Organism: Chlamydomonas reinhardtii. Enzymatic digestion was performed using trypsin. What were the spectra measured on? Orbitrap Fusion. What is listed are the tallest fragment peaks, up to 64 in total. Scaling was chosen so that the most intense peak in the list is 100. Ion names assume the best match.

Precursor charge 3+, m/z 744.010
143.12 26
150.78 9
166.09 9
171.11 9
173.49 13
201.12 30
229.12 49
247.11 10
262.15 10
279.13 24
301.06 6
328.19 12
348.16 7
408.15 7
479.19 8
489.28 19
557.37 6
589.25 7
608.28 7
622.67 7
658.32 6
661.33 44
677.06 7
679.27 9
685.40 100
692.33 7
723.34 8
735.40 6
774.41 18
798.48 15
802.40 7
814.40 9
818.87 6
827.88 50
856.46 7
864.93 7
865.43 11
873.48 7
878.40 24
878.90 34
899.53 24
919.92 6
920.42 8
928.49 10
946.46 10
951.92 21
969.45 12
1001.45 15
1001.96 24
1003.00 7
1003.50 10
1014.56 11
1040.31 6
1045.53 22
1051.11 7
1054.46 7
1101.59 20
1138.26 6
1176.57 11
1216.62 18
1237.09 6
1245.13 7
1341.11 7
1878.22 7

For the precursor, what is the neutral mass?
Neutral mass: 2229.008 Da; formula: (m/z − 1.00728) × 3.

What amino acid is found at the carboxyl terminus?
Arginine, i.e. R.

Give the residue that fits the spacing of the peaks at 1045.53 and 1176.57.
The spacing comes out at 131.04. That corresponds to methionine (M), residue mass 131.04.

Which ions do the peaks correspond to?
201.12  a2
229.12  b2
262.15  y2
328.19  b3
348.16  VM(ox)T internal
479.19  PEDH internal
489.28  y4
661.33  y6
679.27  b12++
774.41  y7
818.87  y15-H2O++
827.88  y15++
873.48  y8
878.40  y16++
878.90  y16++ isotope
919.92  y17-CH4SO++
920.42  y17-CH4SO++ isotope
951.92  y17++
969.45  y18-CH4SO++
1001.45  y18++
1001.96  y18++ isotope
1045.53  y10
1054.46  b9
1176.57  y11

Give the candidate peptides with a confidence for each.
VEVM(ox)TPEDHMGDVIGDLNSR (99%)
Another precursor seems to contribute: GIVDSDTLPLNVSR, 2+, precursor 743.40. Ions: b2 171.11, y6 685.40, y7 798.48, y8 899.53, y9 1014.56, y10 1101.59, y11 1216.62